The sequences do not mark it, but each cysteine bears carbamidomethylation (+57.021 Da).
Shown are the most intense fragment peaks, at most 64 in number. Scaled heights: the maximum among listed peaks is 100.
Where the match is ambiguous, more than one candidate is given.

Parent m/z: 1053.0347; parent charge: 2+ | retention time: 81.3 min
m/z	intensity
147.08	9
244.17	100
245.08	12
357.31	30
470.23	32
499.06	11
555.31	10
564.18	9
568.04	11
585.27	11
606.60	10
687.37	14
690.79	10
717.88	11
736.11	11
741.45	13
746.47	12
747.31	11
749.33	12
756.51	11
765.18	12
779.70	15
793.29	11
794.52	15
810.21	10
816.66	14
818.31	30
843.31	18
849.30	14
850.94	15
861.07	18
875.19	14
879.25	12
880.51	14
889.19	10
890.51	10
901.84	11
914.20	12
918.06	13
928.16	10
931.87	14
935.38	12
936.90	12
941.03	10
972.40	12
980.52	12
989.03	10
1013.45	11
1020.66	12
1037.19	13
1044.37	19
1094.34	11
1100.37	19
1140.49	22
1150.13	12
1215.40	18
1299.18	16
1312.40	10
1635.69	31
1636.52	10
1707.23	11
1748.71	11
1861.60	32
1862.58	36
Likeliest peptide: LRELEAMQEDGTFDLLPK
Probability correct: 99%
Other possibilities: -
Molecular formula: C92H149N23O31S
Calculated monoisotopic mass: 2104.0511 Da
Error: +1.8 ppm
Share of listed intensity explained: 41%
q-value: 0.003
Species: Filifactor alocis
Residues the ladder does not order: L1-M7, Q8-E9, G11-T12
Matched peaks: y1+ 147.08, y2+ 244.17, y3+ 357.31, y4+ 470.23, y5+ 585.27, b12++ 687.37, b14++ 818.31, b7+ 843.31, y8+ 890.51, b9+ 1100.37, b10+ 1215.40, b14+ 1635.69, b14+ isotope 1636.52, b15+ 1748.71, b16+ 1861.60, b16+ isotope 1862.58

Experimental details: This one is from Filifactor alocis. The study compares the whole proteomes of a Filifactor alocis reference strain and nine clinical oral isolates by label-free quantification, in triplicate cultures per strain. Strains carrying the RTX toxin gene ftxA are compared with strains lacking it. The sample: material: cells; medium: fastidious anaerobe agar; time: 3 days; extract: tryptic digest (PreOmics iST). Cleavage enzyme: trypsin. Fragment spectra were generated by HCD and measured on Orbitrap Fusion. MS2 resolution: low (0.5 m/z tolerance).